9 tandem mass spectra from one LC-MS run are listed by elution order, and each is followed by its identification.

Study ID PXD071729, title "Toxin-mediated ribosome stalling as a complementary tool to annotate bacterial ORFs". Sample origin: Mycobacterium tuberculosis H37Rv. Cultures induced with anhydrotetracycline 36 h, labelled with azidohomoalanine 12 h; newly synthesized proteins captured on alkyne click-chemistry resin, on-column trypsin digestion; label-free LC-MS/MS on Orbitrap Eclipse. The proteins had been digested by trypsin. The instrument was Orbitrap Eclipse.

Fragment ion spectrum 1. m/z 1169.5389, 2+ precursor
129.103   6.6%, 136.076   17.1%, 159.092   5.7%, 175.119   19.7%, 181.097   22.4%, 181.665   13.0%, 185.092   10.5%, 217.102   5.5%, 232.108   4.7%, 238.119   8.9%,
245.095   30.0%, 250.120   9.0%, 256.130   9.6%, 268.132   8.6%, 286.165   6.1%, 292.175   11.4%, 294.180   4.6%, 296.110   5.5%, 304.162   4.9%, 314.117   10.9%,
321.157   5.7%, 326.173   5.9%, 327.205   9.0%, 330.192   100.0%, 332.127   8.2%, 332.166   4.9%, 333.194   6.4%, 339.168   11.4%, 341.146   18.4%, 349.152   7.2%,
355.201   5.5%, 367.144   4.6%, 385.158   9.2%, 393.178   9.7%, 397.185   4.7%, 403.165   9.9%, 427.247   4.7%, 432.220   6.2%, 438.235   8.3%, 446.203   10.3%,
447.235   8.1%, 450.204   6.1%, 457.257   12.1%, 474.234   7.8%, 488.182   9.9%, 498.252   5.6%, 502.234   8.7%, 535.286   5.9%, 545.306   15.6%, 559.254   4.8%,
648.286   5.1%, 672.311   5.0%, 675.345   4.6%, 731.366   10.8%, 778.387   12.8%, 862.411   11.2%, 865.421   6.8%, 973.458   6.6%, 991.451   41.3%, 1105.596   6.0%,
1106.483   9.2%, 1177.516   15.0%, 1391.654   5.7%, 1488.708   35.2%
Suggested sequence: M[+15.9949]PSAVGYQPTLADEMGELQER, firm
Ion assignments:
129.103   6.6% [?], 136.076   17.1% [immonium Y], 159.092   5.7% [?], 175.119   19.7% [y1], 181.097   22.4% [b2-CH4SO], 181.665   13.0% [?], 185.092   10.5% [?], 217.102   5.5% [a2], 232.108   4.7% [?], 238.119   8.9% [int. PSA-H2O],
245.095   30.0% [b2], 250.120   9.0% [?], 256.130   9.6% [int. PSA], 268.132   8.6% [b3-CH4SO], 286.165   6.1% [?], 292.175   11.4% [?], 294.180   4.6% [?], 296.110   5.5% [?], 304.162   4.9% [y2], 314.117   10.9% [b3-H2O],
321.157   5.7% [?], 326.173   5.9% [?], 327.205   9.0% [?], 330.192   100.0% [?], 332.127   8.2% [b3], 332.166   4.9% [?], 333.194   6.4% [?], 339.168   11.4% [b4-CH4SO], 341.146   18.4% [?], 349.152   7.2% [int. GYQ],
355.201   5.5% [int. PSAV], 367.144   4.6% [?], 385.158   9.2% [b4-H2O], 393.178   9.7% [?], 397.185   4.7% [?], 403.165   9.9% [b4], 427.247   4.7% [?], 432.220   6.2% [y3], 438.235   8.3% [b5-CH4SO], 446.203   10.3% [int. GYQP],
447.235   8.1% [?], 450.204   6.1% [?], 457.257   12.1% [?], 474.234   7.8% [?], 488.182   9.9% [?], 498.252   5.6% [?], 502.234   8.7% [b5], 535.286   5.9% [?], 545.306   15.6% [y4], 559.254   4.8% [b6],
648.286   5.1% [?], 672.311   5.0% [?], 675.345   4.6% [?], 731.366   10.8% [y6], 778.387   12.8% [?], 862.411   11.2% [y7], 865.421   6.8% [?], 973.458   6.6% [?], 991.451   41.3% [y8], 1105.596   6.0% [?],
1106.483   9.2% [y9], 1177.516   15.0% [y10], 1391.654   5.7% [y12], 1488.708   35.2% [y13]

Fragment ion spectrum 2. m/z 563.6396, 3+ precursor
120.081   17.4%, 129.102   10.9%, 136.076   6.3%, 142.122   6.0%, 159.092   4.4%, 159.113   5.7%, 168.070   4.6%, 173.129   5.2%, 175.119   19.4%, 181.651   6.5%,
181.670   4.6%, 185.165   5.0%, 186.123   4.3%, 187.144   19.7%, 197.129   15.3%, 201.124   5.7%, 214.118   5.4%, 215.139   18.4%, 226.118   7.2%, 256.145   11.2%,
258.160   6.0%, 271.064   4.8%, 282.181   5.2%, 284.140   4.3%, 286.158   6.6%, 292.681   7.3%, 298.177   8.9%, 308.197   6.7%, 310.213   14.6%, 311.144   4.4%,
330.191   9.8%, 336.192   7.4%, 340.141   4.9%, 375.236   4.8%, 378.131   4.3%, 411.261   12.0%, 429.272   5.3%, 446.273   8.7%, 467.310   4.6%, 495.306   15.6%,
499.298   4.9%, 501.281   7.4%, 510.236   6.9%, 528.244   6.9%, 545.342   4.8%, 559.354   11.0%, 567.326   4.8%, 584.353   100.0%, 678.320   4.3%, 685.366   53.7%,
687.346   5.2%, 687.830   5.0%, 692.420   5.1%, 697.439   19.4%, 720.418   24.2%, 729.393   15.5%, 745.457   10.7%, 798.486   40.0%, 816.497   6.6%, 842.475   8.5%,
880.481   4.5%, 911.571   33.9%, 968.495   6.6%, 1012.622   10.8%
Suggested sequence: ISVMGGEQAASVLATVR, good
Ion assignments:
120.081   17.4% [?], 129.102   10.9% [?], 136.076   6.3% [?], 142.122   6.0% [?], 159.092   4.4% [?], 159.113   5.7% [?], 168.070   4.6% [?], 173.129   5.2% [a2], 175.119   19.4% [y1], 181.651   6.5% [?],
181.670   4.6% [?], 185.165   5.0% [?], 186.123   4.3% [?], 187.144   19.7% [?], 197.129   15.3% [?], 201.124   5.7% [b2], 214.118   5.4% [?], 215.139   18.4% [?], 226.118   7.2% [?], 256.145   11.2% [?],
258.160   6.0% [?], 271.064   4.8% [?], 282.181   5.2% [b3-H2O], 284.140   4.3% [?], 286.158   6.6% [?], 292.681   7.3% [?], 298.177   8.9% [?], 308.197   6.7% [?], 310.213   14.6% [?], 311.144   4.4% [?],
330.191   9.8% [?], 336.192   7.4% [?], 340.141   4.9% [?], 375.236   4.8% [y3], 378.131   4.3% [?], 411.261   12.0% [?], 429.272   5.3% [?], 446.273   8.7% [y4], 467.310   4.6% [?], 495.306   15.6% [?],
499.298   4.9% [y10-H2O++], 501.281   7.4% [?], 510.236   6.9% [?], 528.244   6.9% [?], 545.342   4.8% [?], 559.354   11.0% [y5], 567.326   4.8% [?], 584.353   100.0% [?], 678.320   4.3% [?], 685.366   53.7% [?],
687.346   5.2% [?], 687.830   5.0% [?], 692.420   5.1% [?], 697.439   19.4% [?], 720.418   24.2% [?], 729.393   15.5% [?], 745.457   10.7% [y7], 798.486   40.0% [y8-H2O], 816.497   6.6% [y8], 842.475   8.5% [?],
880.481   4.5% [?], 911.571   33.9% [?], 968.495   6.6% [?], 1012.622   10.8% [?]
Looks chimeric with: ITLTLPAIQR [z=2] - b2 215.14, b4 429.27, y5 584.35, y6 697.44, y8 911.57, y9 1012.62

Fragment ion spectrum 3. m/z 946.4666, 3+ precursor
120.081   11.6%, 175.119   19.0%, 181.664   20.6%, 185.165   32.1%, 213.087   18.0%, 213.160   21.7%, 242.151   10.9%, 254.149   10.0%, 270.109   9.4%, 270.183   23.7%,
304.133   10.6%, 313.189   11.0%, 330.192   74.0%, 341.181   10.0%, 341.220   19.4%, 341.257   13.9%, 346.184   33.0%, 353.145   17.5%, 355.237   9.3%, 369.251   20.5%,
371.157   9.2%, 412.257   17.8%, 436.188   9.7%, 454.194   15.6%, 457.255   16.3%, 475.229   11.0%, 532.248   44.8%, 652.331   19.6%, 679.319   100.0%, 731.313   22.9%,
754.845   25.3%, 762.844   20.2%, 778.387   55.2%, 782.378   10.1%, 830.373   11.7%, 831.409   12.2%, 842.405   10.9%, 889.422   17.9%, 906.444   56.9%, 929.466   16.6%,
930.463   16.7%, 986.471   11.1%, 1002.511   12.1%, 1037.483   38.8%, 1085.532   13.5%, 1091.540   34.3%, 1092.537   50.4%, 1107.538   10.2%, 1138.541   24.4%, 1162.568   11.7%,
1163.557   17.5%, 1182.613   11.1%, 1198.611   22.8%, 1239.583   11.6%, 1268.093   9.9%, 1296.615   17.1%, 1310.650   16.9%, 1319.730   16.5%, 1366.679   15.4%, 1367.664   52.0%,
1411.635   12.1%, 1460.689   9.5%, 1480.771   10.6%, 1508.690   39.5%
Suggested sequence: IVGVVENM[+15.9949]SGLTLPDGTTMQVFGEGGGR, firm
Ion assignments:
120.081   11.6% [immonium F], 175.119   19.0% [y1], 181.664   20.6% [?], 185.165   32.1% [a2], 213.087   18.0% [int. PD], 213.160   21.7% [b2], 242.151   10.9% [?], 254.149   10.0% [?], 270.109   9.4% [int. PDG], 270.183   23.7% [b3],
304.133   10.6% [?], 313.189   11.0% [?], 330.192   74.0% [?], 341.181   10.0% [?], 341.220   19.4% [?], 341.257   13.9% [a4], 346.184   33.0% [y4], 353.145   17.5% [?], 355.237   9.3% [int. VGVV], 369.251   20.5% [b4],
371.157   9.2% [int. PDGT], 412.257   17.8% [?], 436.188   9.7% [?], 454.194   15.6% [?], 457.255   16.3% [?], 475.229   11.0% [y5], 532.248   44.8% [y6], 652.331   19.6% [?], 679.319   100.0% [y7], 731.313   22.9% [?],
754.845   25.3% [y15++], 762.844   20.2% [?], 778.387   55.2% [y8], 782.378   10.1% [?], 830.373   11.7% [?], 831.409   12.2% [?], 842.405   10.9% [?], 889.422   17.9% [y9-NH3], 906.444   56.9% [y9], 929.466   16.6% [?],
930.463   16.7% [?], 986.471   11.1% [?], 1002.511   12.1% [b10], 1037.483   38.8% [y10], 1085.532   13.5% [?], 1091.540   34.3% [?], 1092.537   50.4% [?], 1107.538   10.2% [?], 1138.541   24.4% [y11], 1162.568   11.7% [?],
1163.557   17.5% [?], 1182.613   11.1% [?], 1198.611   22.8% [b12-H2O], 1239.583   11.6% [y12], 1268.093   9.9% [?], 1296.615   17.1% [y13], 1310.650   16.9% [?], 1319.730   16.5% [?], 1366.679   15.4% [?], 1367.664   52.0% [?],
1411.635   12.1% [y14], 1460.689   9.5% [?], 1480.771   10.6% [?], 1508.690   39.5% [y15]

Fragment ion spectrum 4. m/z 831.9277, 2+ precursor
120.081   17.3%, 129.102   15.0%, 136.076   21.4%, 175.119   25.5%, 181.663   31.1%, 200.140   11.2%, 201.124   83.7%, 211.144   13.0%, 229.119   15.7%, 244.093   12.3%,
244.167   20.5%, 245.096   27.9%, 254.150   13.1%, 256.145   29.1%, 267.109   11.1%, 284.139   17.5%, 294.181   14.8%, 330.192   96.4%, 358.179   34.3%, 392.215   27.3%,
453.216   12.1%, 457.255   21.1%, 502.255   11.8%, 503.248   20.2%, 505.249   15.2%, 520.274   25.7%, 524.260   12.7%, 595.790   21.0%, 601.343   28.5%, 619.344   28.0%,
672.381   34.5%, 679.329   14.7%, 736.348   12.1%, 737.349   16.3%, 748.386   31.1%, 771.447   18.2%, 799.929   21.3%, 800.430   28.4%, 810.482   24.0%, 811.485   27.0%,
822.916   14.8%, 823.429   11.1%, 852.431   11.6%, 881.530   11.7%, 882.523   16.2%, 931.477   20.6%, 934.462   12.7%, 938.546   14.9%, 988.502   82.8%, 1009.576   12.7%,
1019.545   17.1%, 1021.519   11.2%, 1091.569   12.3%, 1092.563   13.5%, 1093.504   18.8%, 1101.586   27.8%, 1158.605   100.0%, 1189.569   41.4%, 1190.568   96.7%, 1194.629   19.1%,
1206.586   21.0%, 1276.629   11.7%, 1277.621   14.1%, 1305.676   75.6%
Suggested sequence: M[+15.9949]PLFGLGC[+57.0215]VAGAAGVAR, firm
Ion assignments:
120.081   17.3% [immonium F], 129.102   15.0% [?], 136.076   21.4% [?], 175.119   25.5% [y1], 181.663   31.1% [?], 200.140   11.2% [?], 201.124   83.7% [?], 211.144   13.0% [?], 229.119   15.7% [?], 244.093   12.3% [?],
244.167   20.5% [?], 245.096   27.9% [b2], 254.150   13.1% [?], 256.145   29.1% [?], 267.109   11.1% [?], 284.139   17.5% [?], 294.181   14.8% [b3-CH4SO], 330.192   96.4% [?], 358.179   34.3% [b3], 392.215   27.3% [?],
453.216   12.1% [?], 457.255   21.1% [?], 502.255   11.8% [?], 503.248   20.2% [?], 505.249   15.2% [b4], 520.274   25.7% [?], 524.260   12.7% [?], 595.790   21.0% [?], 601.343   28.5% [y7], 619.344   28.0% [?],
672.381   34.5% [y8], 679.329   14.7% [?], 736.348   12.1% [?], 737.349   16.3% [?], 748.386   31.1% [?], 771.447   18.2% [y9], 799.929   21.3% [precursor-CH4SO++], 800.430   28.4% [precursor-CH4SO++ 13C], 810.482   24.0% [?], 811.485   27.0% [?],
822.916   14.8% [precursor-H2O++], 823.429   11.1% [?], 852.431   11.6% [?], 881.530   11.7% [?], 882.523   16.2% [?], 931.477   20.6% [y10], 934.462   12.7% [?], 938.546   14.9% [?], 988.502   82.8% [y11], 1009.576   12.7% [?],
1019.545   17.1% [?], 1021.519   11.2% [?], 1091.569   12.3% [?], 1092.563   13.5% [?], 1093.504   18.8% [?], 1101.586   27.8% [y12], 1158.605   100.0% [y13], 1189.569   41.4% [?], 1190.568   96.7% [b12], 1194.629   19.1% [?],
1206.586   21.0% [?], 1276.629   11.7% [?], 1277.621   14.1% [?], 1305.676   75.6% [y14]

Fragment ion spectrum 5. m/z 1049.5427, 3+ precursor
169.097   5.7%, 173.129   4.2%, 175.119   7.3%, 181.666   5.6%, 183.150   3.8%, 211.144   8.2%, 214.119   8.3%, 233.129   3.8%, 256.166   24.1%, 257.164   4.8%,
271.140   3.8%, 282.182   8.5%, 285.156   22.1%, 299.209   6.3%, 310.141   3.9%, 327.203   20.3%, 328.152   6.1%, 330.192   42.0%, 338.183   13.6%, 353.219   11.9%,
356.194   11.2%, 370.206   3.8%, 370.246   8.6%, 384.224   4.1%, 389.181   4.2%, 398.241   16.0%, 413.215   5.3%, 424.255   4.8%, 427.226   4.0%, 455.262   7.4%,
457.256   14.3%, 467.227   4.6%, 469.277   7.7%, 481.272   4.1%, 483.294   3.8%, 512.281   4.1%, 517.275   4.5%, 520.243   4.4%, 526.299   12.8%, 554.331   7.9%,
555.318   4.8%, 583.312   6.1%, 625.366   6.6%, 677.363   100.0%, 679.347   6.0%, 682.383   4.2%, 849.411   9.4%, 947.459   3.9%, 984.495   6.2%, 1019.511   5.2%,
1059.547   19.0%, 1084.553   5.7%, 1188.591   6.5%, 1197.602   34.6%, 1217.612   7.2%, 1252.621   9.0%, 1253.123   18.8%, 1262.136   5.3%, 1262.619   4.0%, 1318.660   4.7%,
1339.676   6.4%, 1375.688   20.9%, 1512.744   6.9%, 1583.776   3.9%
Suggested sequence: AALAAAGVQPETVGVVEAHGTGTPIGDPIEYR, firm
Ion assignments:
169.097   5.7% [?], 173.129   4.2% [?], 175.119   7.3% [y1], 181.666   5.6% [?], 183.150   3.8% [int. PI-CO], 211.144   8.2% [int. PI], 214.119   8.3% [int. AAA], 233.129   3.8% [?], 256.166   24.1% [b3], 257.164   4.8% [?],
271.140   3.8% [int. AAAG], 282.182   8.5% [?], 285.156   22.1% [int. GVQ], 299.209   6.3% [a4], 310.141   3.9% [int. PET-H2O], 327.203   20.3% [b4], 328.152   6.1% [int. PET], 330.192   42.0% [?], 338.183   13.6% [y2], 353.219   11.9% [?],
356.194   11.2% [int. AGVQ], 370.206   3.8% [?], 370.246   8.6% [a5], 384.224   4.1% [?], 389.181   4.2% [?], 398.241   16.0% [b5], 413.215   5.3% [?], 424.255   4.8% [?], 427.226   4.0% [?], 455.262   7.4% [?],
457.256   14.3% [?], 467.227   4.6% [y3], 469.277   7.7% [b6], 481.272   4.1% [?], 483.294   3.8% [?], 512.281   4.1% [?], 517.275   4.5% [?], 520.243   4.4% [?], 526.299   12.8% [b7], 554.331   7.9% [?],
555.318   4.8% [?], 583.312   6.1% [int. PETVGV], 625.366   6.6% [b8], 677.363   100.0% [y5], 679.347   6.0% [y13-H2O++], 682.383   4.2% [?], 849.411   9.4% [y7], 947.459   3.9% [?], 984.495   6.2% [y19++], 1019.511   5.2% [?],
1059.547   19.0% [y9], 1084.553   5.7% [y21++], 1188.591   6.5% [y23-H2O++], 1197.602   34.6% [y23++], 1217.612   7.2% [y11], 1252.621   9.0% [y24-H2O++], 1253.123   18.8% [y24-NH3++], 1262.136   5.3% [?], 1262.619   4.0% [?], 1318.660   4.7% [y12],
1339.676   6.4% [y26++], 1375.688   20.9% [y13], 1512.744   6.9% [y14], 1583.776   3.9% [y15]

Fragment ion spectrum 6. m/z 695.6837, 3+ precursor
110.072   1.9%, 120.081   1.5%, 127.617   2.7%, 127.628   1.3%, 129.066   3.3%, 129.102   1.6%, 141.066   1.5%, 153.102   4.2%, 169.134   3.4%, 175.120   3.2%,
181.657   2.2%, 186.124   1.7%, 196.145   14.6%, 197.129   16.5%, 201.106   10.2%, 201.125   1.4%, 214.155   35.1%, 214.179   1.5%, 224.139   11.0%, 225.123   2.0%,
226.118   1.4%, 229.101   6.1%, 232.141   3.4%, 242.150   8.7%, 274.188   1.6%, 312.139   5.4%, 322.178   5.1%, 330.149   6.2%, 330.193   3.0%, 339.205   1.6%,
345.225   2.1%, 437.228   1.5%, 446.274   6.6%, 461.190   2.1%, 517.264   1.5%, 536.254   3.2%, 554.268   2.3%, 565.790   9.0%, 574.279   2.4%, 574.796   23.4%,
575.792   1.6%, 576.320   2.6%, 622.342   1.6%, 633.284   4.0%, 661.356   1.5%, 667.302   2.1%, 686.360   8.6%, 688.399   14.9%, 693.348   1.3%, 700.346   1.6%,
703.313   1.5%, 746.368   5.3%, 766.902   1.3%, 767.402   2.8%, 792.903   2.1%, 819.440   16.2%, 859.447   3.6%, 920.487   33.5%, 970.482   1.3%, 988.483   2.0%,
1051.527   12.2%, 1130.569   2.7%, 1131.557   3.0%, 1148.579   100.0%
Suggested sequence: EAGLDTIPGTAAEILDDEVR, good
Ion assignments:
110.072   1.9% [?], 120.081   1.5% [?], 127.617   2.7% [?], 127.628   1.3% [?], 129.066   3.3% [?], 129.102   1.6% [?], 141.066   1.5% [?], 153.102   4.2% [?], 169.134   3.4% [?], 175.120   3.2% [y1],
181.657   2.2% [?], 186.124   1.7% [?], 196.145   14.6% [?], 197.129   16.5% [?], 201.106   10.2% [?], 201.125   1.4% [?], 214.155   35.1% [?], 214.179   1.5% [?], 224.139   11.0% [?], 225.123   2.0% [?],
226.118   1.4% [?], 229.101   6.1% [?], 232.141   3.4% [?], 242.150   8.7% [?], 274.188   1.6% [y2], 312.139   5.4% [?], 322.178   5.1% [?], 330.149   6.2% [?], 330.193   3.0% [?], 339.205   1.6% [?],
345.225   2.1% [?], 437.228   1.5% [?], 446.274   6.6% [?], 461.190   2.1% [?], 517.264   1.5% [?], 536.254   3.2% [?], 554.268   2.3% [?], 565.790   9.0% [y10++], 574.279   2.4% [?], 574.796   23.4% [?],
575.792   1.6% [?], 576.320   2.6% [?], 622.342   1.6% [?], 633.284   4.0% [y5], 661.356   1.5% [?], 667.302   2.1% [?], 686.360   8.6% [?], 688.399   14.9% [?], 693.348   1.3% [y13++], 700.346   1.6% [b7],
703.313   1.5% [?], 746.368   5.3% [y6], 766.902   1.3% [?], 767.402   2.8% [?], 792.903   2.1% [?], 819.440   16.2% [?], 859.447   3.6% [y7], 920.487   33.5% [?], 970.482   1.3% [y8-H2O], 988.483   2.0% [y8],
1051.527   12.2% [?], 1130.569   2.7% [y10], 1131.557   3.0% [?], 1148.579   100.0% [?]
Looks chimeric with: QLPMTMLETIGR [z=2] - y2 232.14, b2 242.15, b3 339.21, y3 345.23, y4 446.27, y6 688.40, y7 819.44, y8 920.49, y9 1051.53, y10 1148.58

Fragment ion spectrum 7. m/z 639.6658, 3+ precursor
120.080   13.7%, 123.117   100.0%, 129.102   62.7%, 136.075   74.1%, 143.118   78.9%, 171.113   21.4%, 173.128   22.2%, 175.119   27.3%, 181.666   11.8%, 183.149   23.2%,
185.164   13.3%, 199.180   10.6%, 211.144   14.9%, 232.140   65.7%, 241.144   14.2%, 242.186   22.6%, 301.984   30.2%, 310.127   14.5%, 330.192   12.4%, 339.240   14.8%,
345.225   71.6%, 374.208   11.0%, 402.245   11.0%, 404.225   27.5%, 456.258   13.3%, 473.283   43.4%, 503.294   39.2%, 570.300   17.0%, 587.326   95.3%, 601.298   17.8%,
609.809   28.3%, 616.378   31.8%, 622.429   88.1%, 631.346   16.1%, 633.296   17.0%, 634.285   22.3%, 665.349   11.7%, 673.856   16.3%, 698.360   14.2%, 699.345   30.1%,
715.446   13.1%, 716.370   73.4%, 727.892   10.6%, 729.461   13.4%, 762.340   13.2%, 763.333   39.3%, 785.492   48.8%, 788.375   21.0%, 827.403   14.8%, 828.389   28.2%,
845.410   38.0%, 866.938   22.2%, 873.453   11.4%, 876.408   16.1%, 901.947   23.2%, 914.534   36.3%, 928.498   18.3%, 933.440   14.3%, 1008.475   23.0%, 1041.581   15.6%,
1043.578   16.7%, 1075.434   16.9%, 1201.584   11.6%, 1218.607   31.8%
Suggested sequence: LDDGC[+57.0215]TINADLLLVATGR, good
Ion assignments:
120.080   13.7% [?], 123.117   100.0% [?], 129.102   62.7% [?], 136.075   74.1% [?], 143.118   78.9% [?], 171.113   21.4% [?], 173.128   22.2% [?], 175.119   27.3% [y1], 181.666   11.8% [?], 183.149   23.2% [?],
185.164   13.3% [?], 199.180   10.6% [?], 211.144   14.9% [?], 232.140   65.7% [y2], 241.144   14.2% [?], 242.186   22.6% [?], 301.984   30.2% [?], 310.127   14.5% [?], 330.192   12.4% [?], 339.240   14.8% [?],
345.225   71.6% [?], 374.208   11.0% [?], 402.245   11.0% [?], 404.225   27.5% [y4], 456.258   13.3% [?], 473.283   43.4% [?], 503.294   39.2% [y5], 570.300   17.0% [?], 587.326   95.3% [?], 601.298   17.8% [?],
609.809   28.3% [?], 616.378   31.8% [y6], 622.429   88.1% [?], 631.346   16.1% [?], 633.296   17.0% [?], 634.285   22.3% [?], 665.349   11.7% [?], 673.856   16.3% [?], 698.360   14.2% [?], 699.345   30.1% [?],
715.446   13.1% [?], 716.370   73.4% [?], 727.892   10.6% [?], 729.461   13.4% [y7], 762.340   13.2% [?], 763.333   39.3% [?], 785.492   48.8% [?], 788.375   21.0% [?], 827.403   14.8% [?], 828.389   28.2% [?],
845.410   38.0% [?], 866.938   22.2% [?], 873.453   11.4% [?], 876.408   16.1% [?], 901.947   23.2% [?], 914.534   36.3% [?], 928.498   18.3% [?], 933.440   14.3% [?], 1008.475   23.0% [?], 1041.581   15.6% [?],
1043.578   16.7% [?], 1075.434   16.9% [b10], 1201.584   11.6% [?], 1218.607   31.8% [?]

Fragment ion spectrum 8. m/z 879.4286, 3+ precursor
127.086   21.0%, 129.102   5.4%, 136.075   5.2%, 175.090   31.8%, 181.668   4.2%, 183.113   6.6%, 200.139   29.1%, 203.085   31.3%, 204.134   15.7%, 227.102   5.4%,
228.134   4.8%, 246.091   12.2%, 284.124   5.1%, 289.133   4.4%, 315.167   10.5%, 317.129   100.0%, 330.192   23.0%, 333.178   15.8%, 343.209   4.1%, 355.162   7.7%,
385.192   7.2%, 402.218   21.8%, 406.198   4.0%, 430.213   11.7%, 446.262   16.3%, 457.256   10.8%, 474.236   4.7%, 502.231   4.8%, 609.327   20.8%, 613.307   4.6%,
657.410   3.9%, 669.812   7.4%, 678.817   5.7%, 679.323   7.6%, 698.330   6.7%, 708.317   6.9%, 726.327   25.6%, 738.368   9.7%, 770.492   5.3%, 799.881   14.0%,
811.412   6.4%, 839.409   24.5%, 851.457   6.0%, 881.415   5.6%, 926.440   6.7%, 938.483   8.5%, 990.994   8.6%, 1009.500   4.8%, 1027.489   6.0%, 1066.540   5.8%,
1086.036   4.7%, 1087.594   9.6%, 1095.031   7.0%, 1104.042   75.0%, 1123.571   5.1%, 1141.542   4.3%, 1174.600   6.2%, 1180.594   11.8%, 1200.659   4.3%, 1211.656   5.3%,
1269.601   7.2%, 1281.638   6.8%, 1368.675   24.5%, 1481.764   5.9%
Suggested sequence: AMNIPEGAFSHISTGGGASLEYLEGK, firm
Ion assignments:
127.086   21.0% [?], 129.102   5.4% [y1-H2O], 136.075   5.2% [immonium Y], 175.090   31.8% [a2], 181.668   4.2% [?], 183.113   6.6% [?], 200.139   29.1% [int. NI-CO], 203.085   31.3% [b2], 204.134   15.7% [y2], 227.102   5.4% [int. PE],
228.134   4.8% [int. NI], 246.091   12.2% [int. MN], 284.124   5.1% [int. PEG], 289.133   4.4% [a3], 315.167   10.5% [y3-H2O], 317.129   100.0% [b3], 330.192   23.0% [?], 333.178   15.8% [y3], 343.209   4.1% [?], 355.162   7.7% [int. PEGA],
385.192   7.2% [?], 402.218   21.8% [a4], 406.198   4.0% [int. LEY], 430.213   11.7% [b4], 446.262   16.3% [y4], 457.256   10.8% [?], 474.236   4.7% [?], 502.231   4.8% [int. PEGAF], 609.327   20.8% [y5], 613.307   4.6% [?],
657.410   3.9% [?], 669.812   7.4% [b13-NH3++], 678.817   5.7% [?], 679.323   7.6% [?], 698.330   6.7% [?], 708.317   6.9% [?], 726.327   25.6% [?], 738.368   9.7% [y6], 770.492   5.3% [?], 799.881   14.0% [?],
811.412   6.4% [?], 839.409   24.5% [?], 851.457   6.0% [y7], 881.415   5.6% [?], 926.440   6.7% [?], 938.483   8.5% [y8], 990.994   8.6% [y20++], 1009.500   4.8% [?], 1027.489   6.0% [?], 1066.540   5.8% [y10],
1086.036   4.7% [?], 1087.594   9.6% [?], 1095.031   7.0% [y22-H2O++], 1104.042   75.0% [y22++], 1123.571   5.1% [y11], 1141.542   4.3% [?], 1174.600   6.2% [?], 1180.594   11.8% [y12], 1200.659   4.3% [?], 1211.656   5.3% [?],
1269.601   7.2% [?], 1281.638   6.8% [y13], 1368.675   24.5% [y14], 1481.764   5.9% [y15]

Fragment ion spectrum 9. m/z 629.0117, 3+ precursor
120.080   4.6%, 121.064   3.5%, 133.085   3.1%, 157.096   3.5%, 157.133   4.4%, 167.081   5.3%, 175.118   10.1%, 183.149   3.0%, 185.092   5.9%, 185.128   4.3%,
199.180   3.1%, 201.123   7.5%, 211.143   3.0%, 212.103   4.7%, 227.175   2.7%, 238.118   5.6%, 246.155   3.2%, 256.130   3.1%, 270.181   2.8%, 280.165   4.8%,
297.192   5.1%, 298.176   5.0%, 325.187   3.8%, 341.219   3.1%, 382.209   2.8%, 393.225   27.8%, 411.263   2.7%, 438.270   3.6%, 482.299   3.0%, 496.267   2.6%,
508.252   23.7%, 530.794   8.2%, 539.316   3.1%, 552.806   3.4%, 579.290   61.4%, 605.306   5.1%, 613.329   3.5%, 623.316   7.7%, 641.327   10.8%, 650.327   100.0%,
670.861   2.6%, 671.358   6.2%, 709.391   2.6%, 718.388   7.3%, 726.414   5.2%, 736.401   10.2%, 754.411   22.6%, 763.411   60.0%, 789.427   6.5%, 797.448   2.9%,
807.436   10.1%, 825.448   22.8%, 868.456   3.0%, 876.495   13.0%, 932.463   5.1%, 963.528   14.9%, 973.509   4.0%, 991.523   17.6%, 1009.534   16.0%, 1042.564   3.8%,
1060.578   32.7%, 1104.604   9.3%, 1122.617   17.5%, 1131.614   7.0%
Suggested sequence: AGSTGGPLIAPSILAADFAR, firm
Ion assignments:
120.080   4.6% [immonium F], 121.064   3.5% [?], 133.085   3.1% [?], 157.096   3.5% [int. PS-CO], 157.133   4.4% [int. IA-CO], 167.081   5.3% [int. PS-H2O], 175.118   10.1% [y1], 183.149   3.0% [int. PL-CO], 185.092   5.9% [int. PS], 185.128   4.3% [int. IA],
199.180   3.1% [int. LI-CO], 201.123   7.5% [int. SI], 211.143   3.0% [int. PL], 212.103   4.7% [int. GGP], 227.175   2.7% [int. LI], 238.118   5.6% [int. APS-H2O], 246.155   3.2% [y2], 256.130   3.1% [int. APS], 270.181   2.8% [?], 280.165   4.8% [int. PSI-H2O],
297.192   5.1% [?], 298.176   5.0% [int. PSI], 325.187   3.8% [int. GGPL], 341.219   3.1% [?], 382.209   2.8% [y7++], 393.225   27.8% [y3], 411.263   2.7% [int. PSIL], 438.270   3.6% [?], 482.299   3.0% [int. PSILA], 496.267   2.6% [?],
508.252   23.7% [y4], 530.794   8.2% [y10++], 539.316   3.1% [?], 552.806   3.4% [?], 579.290   61.4% [y5], 605.306   5.1% [?], 613.329   3.5% [a8], 623.316   7.7% [b8-H2O], 641.327   10.8% [b8], 650.327   100.0% [y6],
670.861   2.6% [?], 671.358   6.2% [?], 709.391   2.6% [?], 718.388   7.3% [?], 726.414   5.2% [a9], 736.401   10.2% [b9-H2O], 754.411   22.6% [b9], 763.411   60.0% [y7], 789.427   6.5% [?], 797.448   2.9% [a10],
807.436   10.1% [b10-H2O], 825.448   22.8% [b10], 868.456   3.0% [?], 876.495   13.0% [y8], 932.463   5.1% [?], 963.528   14.9% [y9], 973.509   4.0% [?], 991.523   17.6% [b12-H2O], 1009.534   16.0% [b12], 1042.564   3.8% [y10-H2O],
1060.578   32.7% [y10], 1104.604   9.3% [b13-H2O], 1122.617   17.5% [b13], 1131.614   7.0% [y11]